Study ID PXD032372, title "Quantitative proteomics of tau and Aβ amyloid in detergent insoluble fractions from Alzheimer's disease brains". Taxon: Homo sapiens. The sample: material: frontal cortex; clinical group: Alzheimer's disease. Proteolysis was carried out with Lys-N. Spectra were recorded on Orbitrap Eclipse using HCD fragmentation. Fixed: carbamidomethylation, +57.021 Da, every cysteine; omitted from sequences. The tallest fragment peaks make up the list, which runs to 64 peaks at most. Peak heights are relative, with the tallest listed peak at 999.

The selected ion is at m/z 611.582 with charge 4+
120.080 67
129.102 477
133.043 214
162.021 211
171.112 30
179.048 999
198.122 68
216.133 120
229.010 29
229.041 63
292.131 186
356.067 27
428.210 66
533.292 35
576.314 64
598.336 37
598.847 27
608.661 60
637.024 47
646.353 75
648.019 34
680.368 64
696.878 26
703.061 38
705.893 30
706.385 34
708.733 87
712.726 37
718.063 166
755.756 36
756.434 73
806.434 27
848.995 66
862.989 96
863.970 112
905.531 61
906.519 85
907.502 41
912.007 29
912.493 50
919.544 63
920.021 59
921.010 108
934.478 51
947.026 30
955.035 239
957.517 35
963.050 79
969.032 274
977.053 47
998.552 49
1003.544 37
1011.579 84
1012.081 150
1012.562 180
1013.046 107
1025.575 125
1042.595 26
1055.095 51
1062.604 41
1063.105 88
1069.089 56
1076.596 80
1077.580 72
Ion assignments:
| m/z | ion |
|---|---|
| 179.048 | y1 |
| 292.131 | y2 |
| 934.478 | y7 |
| 216.133 | b2 |
| 428.210 | b4 |
| 598.336 | b11 2+ |
| 705.893 | b14 2+ |
| 648.019 | b18 3+ |
| 680.368 | b19 3+ |
| 1076.596 | b20 2+ |
| 718.063 | b20 3+ |
| 755.756 | b21 3+ |
| 863.970 | y15-H2O 2+ |
| 921.010 | y16-NH3 2+ |
| 198.122 | b2-H2O |
| 646.353 | b13-H2O 2+ |
| 696.878 | b14-H2O 2+ |
| 120.080 | F immonium |
| 133.043 | C(cam) immonium |
First choice: KSPN(+0.98)GTIRNILGGTVFREPIIC (confidence 80%); KSPNGTIRN(+0.98)ILGGTVFREPIIC (confidence 5%); something unlisted (confidence 15%)
The fragments leave the site open.
Protein match: Isocitrate dehydrogenase [NADP], mitochondrial (IDH2, P48735) | Species: Homo sapiens | Neutral mass: 2442.299 Da